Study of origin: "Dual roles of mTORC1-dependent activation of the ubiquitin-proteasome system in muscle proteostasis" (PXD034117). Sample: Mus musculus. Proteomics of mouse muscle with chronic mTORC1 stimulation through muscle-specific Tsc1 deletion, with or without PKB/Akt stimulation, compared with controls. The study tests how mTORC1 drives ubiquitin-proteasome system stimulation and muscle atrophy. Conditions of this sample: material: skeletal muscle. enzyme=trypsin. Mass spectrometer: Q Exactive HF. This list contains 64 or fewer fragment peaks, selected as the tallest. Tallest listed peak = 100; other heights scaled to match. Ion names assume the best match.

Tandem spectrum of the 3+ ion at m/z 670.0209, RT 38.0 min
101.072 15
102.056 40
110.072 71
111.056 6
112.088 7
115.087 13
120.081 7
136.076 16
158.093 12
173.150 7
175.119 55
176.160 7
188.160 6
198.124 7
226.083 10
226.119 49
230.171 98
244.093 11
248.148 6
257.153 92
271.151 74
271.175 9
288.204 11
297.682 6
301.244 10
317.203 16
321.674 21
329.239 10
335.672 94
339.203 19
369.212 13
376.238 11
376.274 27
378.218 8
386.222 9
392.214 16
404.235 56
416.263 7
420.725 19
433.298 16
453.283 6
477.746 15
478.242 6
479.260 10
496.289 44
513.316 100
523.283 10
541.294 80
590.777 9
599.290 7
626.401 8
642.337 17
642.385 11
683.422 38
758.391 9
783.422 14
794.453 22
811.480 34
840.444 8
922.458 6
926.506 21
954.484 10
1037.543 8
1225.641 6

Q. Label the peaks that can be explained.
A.
101.07	imm Q
102.06	imm E
110.07	imm H
112.09	imm R-NH3
158.09	y1-NH3
175.12	y1
198.12	PQ-CO internal
226.12	PQ internal
230.17	tag ion
244.09	QD internal
271.15	b3²⁺
271.18	y2-NH3
288.20	y2
317.20	b1
335.67	b4²⁺
339.20	IPQ internal
376.24	a2
386.22	b2-H2O
392.21	b5²⁺
404.24	b2
416.26	y3
420.73	b6²⁺
477.75	b7²⁺
496.29	y4-NH3
513.32	y4
523.28	b3-H2O
541.29	b3
590.78	b9-NH3²⁺
599.29	b9²⁺
626.40	y5
683.42	y6
783.42	b5
794.45	y7-NH3
811.48	y7
840.44	b6
926.51	y8
954.48	b7
1037.54	y9-NH3
1225.64	y11

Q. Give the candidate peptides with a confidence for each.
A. (tmt)-SSHELGNQDQGIPQLR (high, 99%)

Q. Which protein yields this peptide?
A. GTPase IMAP family member 4 (Gimap4, Q99JY3), residues 17 to 32.

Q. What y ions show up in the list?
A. y1, y2, y3, y4, y5, y6, y7, y8 and y11.

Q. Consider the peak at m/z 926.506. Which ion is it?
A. The peak at m/z 926.506 is assigned to y8, which represents the last 8 residues (DQGIPQLR), charge 1+.

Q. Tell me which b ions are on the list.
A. b1, b2, b3, b4, b5, b6, b7 and b9.